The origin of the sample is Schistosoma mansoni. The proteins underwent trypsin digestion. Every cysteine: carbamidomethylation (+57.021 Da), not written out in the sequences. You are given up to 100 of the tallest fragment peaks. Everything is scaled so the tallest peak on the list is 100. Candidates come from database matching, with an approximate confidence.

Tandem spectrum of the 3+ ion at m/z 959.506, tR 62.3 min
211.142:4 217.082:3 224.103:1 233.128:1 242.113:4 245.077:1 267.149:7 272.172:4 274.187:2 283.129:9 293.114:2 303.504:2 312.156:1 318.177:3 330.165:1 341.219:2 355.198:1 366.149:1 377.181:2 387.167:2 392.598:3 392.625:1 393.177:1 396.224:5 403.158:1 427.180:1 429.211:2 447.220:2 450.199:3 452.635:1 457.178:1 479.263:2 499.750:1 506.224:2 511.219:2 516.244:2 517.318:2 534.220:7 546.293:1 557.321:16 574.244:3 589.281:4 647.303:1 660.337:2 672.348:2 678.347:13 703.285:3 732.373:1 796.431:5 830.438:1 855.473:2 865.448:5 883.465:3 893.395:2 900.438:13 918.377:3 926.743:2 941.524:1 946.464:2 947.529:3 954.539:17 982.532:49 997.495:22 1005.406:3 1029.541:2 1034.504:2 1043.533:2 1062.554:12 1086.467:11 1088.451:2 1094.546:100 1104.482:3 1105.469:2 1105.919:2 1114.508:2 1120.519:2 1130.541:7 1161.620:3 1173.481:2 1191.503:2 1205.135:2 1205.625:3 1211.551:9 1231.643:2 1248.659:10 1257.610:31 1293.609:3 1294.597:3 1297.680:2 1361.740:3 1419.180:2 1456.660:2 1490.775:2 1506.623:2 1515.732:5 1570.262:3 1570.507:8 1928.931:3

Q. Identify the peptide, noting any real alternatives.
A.
  RPAAISAESVPGSYEISVDRLPLGQTY: highly likely, 90%

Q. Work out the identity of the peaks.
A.
224.103	PGS-H2O internal
242.113	PGS internal
283.129	y2
312.156	EIS-H2O internal
330.165	EIS internal
393.177	y3-H2O
396.224	PLGQ internal
450.199	y4-H2O
534.220	PGSYE internal
647.303	PGSYEI internal
660.337	y6-H2O
678.347	y6
796.431	b8
855.473	a9
865.448	b9-H2O
883.465	b9
947.529	y8
954.539	a10
982.532	b10
1043.533	b20^2+
1062.554	y9
1161.620	y10
1205.135	b23^2+
1205.625	b13-H2O
1231.643	y11-NH3
1248.659	y11
1297.680	b25^2+
1361.740	y12
1490.775	y13
1515.732	b15

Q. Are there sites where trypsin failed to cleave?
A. Missed cleavages: 1; C-terminal to R20.

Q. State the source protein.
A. Titin (A0A5K4F423), residues 6316 to 6342.

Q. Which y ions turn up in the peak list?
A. y2, y6, y8, y9, y10, y11, y12 and y13.